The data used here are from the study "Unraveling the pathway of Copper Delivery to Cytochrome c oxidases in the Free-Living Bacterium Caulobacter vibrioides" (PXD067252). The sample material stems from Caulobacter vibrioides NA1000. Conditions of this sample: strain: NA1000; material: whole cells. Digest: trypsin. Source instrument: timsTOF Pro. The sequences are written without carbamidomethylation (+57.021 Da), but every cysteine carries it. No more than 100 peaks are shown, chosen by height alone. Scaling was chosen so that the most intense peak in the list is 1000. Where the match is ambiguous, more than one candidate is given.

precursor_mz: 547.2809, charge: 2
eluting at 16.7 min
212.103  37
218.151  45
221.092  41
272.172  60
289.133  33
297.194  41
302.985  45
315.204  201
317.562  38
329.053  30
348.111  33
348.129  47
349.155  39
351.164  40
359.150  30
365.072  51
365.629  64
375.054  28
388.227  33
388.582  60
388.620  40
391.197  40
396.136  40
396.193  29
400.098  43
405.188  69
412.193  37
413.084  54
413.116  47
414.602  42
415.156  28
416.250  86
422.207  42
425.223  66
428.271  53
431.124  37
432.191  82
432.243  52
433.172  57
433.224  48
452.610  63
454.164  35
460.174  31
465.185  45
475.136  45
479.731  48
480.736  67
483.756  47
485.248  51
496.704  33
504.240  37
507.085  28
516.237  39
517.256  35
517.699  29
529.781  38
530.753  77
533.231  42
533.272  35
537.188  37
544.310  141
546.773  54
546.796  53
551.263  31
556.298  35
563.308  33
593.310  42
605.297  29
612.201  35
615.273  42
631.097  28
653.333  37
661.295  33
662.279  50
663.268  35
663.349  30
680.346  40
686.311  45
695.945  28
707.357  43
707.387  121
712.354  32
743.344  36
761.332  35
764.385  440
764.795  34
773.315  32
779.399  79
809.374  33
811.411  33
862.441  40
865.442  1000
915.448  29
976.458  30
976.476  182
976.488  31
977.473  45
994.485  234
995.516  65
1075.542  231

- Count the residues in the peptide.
  Peptide length = 10 residues.

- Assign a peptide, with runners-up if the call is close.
  VETGYQTPAK (near certain, 99%)

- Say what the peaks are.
  218.151: y2, 297.194: y3-18, 315.204: y3, 416.250: y4, 433.224: y8^2+, 544.310: y5, 865.442: y8, 976.476: y9-18, 977.473: y9-18 isotope, 994.485: y9

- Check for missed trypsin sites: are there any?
  It has none.

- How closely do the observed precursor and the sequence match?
  The computed m/z is 547.2798; the error is therefore +1.9 ppm.

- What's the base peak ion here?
  At m/z 865.442 the ion is y8, which denotes the last 8 residues (TGYQTPAK), charge 1+.